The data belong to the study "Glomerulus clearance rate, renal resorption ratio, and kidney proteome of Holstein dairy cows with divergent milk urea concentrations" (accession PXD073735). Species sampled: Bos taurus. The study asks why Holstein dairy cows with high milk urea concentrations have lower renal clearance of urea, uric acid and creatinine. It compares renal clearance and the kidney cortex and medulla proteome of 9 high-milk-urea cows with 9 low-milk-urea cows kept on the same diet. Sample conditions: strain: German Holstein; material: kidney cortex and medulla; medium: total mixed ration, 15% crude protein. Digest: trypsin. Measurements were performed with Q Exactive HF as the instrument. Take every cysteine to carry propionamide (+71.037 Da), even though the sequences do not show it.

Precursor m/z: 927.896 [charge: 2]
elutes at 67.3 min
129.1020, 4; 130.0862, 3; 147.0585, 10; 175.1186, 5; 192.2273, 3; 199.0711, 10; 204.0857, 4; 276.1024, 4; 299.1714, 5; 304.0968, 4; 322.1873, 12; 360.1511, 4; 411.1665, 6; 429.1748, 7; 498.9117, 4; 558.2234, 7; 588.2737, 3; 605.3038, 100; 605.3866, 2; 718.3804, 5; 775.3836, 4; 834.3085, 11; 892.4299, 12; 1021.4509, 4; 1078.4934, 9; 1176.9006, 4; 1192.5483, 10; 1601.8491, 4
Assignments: [(175.1186, "y1"), (276.1024, "int(TC)"), (304.0968, "int(CE)"), (322.1873, "y2"), (360.1511, "b3"), (588.2737, "y5-NH3"), (605.3038, "y5"), (718.3804, "y6"), (834.3085, "b7"), (892.4299, "y7"), (1078.4934, "y9"), (1192.5483, "y10")]
Likeliest peptide: (pyro)-QFTCENGECIPGEFR, probability 99%
Calculated mass: 1853.7713 Da
Organism: Bos taurus